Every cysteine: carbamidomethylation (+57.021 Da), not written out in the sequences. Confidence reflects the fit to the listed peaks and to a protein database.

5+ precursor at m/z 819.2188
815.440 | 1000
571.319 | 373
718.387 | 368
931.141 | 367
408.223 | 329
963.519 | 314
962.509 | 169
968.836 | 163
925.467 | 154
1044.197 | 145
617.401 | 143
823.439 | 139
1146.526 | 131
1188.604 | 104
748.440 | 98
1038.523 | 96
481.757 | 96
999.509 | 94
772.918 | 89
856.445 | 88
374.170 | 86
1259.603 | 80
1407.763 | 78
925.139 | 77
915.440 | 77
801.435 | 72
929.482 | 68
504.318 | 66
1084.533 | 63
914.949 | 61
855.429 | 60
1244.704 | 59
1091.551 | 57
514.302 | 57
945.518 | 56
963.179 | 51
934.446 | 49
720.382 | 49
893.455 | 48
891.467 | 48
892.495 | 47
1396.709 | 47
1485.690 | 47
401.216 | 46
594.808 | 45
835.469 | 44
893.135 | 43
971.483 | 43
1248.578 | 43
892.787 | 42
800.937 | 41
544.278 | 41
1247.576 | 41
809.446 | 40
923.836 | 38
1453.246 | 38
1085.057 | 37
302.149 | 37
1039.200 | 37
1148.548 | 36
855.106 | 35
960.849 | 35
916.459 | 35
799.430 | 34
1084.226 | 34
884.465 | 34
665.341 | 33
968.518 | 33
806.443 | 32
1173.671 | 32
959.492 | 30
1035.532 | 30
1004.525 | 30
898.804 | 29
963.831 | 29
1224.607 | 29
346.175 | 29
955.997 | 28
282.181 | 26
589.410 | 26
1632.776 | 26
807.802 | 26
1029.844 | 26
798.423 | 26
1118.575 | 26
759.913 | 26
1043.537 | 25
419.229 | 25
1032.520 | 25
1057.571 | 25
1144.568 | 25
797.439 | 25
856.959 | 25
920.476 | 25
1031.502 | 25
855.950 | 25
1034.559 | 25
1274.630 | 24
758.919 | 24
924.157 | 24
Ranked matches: {"LK(me2)AYLMSQPLAYHTPDCGK(me2)QGFIDLPEFPFGLEPR": 0.85}
Modifications: dimethylation on K2 and dimethylation on K19
Formula: C191H287N45O51S2
Cleavages seen: 21 of 34
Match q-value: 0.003
Source protein: Betaine--homocysteine S-methyltransferase 1 (Bhmt, O35490)
Location: 240-274
Organism: Mus musculus
Neutral mass: 4091.058 Da
Order not fixed by the main ion series: L1-Y4, Q8-L10, P15-D16, C17-F22, E33-R35
Explained peaks:
- 815.440: y7
- 571.319: y5
- 718.387: y6
- 931.141: b24+++
- 408.223: y7++
- 962.509: y8
- 968.836: b25+++
- 1044.197: b27+++
- 617.401: b5
- 823.439: b14++
- 1188.604: y10
- 748.440: b6
- 481.757: y8++
- 772.918: b13++
- 374.170: PEF internal
- 1407.763: b12
- 929.482: b16++
- 504.318: b4
- 1244.704: b11
- 1091.551: y9
- 514.302: y4
- 945.518: b8-H2O
- 401.216: y3
- 594.808: y10++
- 835.469: b7
- 892.787: b23+++
- 544.278: PFGLE internal
- 302.149: PFG internal
- 855.106: b22+++
- 1173.671: b10
- 282.181: PLA internal
- 589.410: a5
- 920.476: b16-H2O++
- 1274.630: y22++

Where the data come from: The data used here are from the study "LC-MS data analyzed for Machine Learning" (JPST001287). Sample origin: Mus musculus. Conditions of this sample: strain: C57BL/6; material: liver; health: healthy adult male; extract: tryptic and Lys-C peptides; mix: light and heavy dimethyl-labelled liver digest 1:1. Digestion protease: trypsin. Tandem mass spectra were obtained on Q Exactive.